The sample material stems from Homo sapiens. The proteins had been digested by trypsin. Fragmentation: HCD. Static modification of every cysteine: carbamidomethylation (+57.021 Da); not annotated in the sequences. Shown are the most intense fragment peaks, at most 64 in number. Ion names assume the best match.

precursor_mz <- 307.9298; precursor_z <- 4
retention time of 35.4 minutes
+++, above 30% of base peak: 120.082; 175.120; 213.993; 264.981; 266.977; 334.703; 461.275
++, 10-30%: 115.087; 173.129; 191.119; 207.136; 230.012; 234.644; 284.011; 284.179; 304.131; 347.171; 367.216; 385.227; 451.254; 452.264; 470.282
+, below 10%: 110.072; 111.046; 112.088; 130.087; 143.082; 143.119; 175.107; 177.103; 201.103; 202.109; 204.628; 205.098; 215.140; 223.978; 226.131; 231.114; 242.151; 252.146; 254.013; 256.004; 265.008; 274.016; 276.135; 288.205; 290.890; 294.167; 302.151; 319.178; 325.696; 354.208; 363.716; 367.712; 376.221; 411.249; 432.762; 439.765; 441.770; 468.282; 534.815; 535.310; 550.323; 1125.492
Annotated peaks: 175.120 is y1, 468.282 is y3, 234.644 is y3(2+), 284.179 is y4(2+), 334.703 is y5(2+), 385.227 is y6(2+), 441.770 is y7(2+), 470.282 is y8(2+), 143.082 is b2, 347.171 is b4, 451.254 is y3-NH3, 226.131 is y3-NH3(2+), 550.323 is y4-NH3, 325.696 is y5-H2O(2+), 376.221 is y6-H2O(2+), 432.762 is y7-H2O(2+), 461.275 is y8-H2O(2+), 534.815 is y9-H2O(2+), 115.087 is a2, 319.178 is a4, 177.103 is int FG-CO, 205.098 is int FG, 215.140 is int LT, 276.135 is int AFG, 294.167 is int HR, 110.072 is imm(H), 112.088 is imm(R-NH3), 120.082 is imm(F)
Rank 1: AAFGLTTVHRR (firm, 99%)
Molecular formula: C54H89N19O14
Precursor error: +5.2 ppm
Share of listed intensity explained: 53%
Bond coverage: 8 of 10
From protein: Alpha-protein kinase 1 (ALPK1, Q96QP1)
Residues: 357-367
Species: Homo sapiens